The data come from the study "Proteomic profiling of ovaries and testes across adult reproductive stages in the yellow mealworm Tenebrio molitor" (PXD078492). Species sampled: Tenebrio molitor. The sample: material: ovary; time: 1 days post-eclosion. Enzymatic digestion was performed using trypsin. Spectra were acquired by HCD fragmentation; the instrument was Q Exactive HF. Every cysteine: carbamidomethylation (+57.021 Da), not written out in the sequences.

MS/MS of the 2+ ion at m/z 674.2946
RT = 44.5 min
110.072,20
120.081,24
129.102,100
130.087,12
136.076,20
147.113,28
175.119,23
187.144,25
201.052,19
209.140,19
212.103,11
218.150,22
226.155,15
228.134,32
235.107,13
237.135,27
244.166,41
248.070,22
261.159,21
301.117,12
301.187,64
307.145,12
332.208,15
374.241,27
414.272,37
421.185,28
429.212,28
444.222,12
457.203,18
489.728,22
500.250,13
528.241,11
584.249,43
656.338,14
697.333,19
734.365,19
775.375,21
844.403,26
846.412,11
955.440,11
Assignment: SCQQFIYGGCK - 0.99
Calculated monoisotopic mass: 1346.5747 Da | Precursor error: -0.1 ppm | Cleavages seen: 7 of 10 | Source protein: Papilin (GEV33_013109, A0A8J6H7X7) | Residues: 2264-2274 | Taxon: Tenebrio molitor | Stretches of unproven order: S1-C2
Peaks accounted for: 147.11 y1; 307.15 y2; 421.19 y4; 584.25 y5; 697.33 y6; 844.40 y7; 248.07 b2; 129.10 y1-H2O; 130.09 y1-NH3; 955.44 y8-NH3; 120.08 imm F; 136.08 imm Y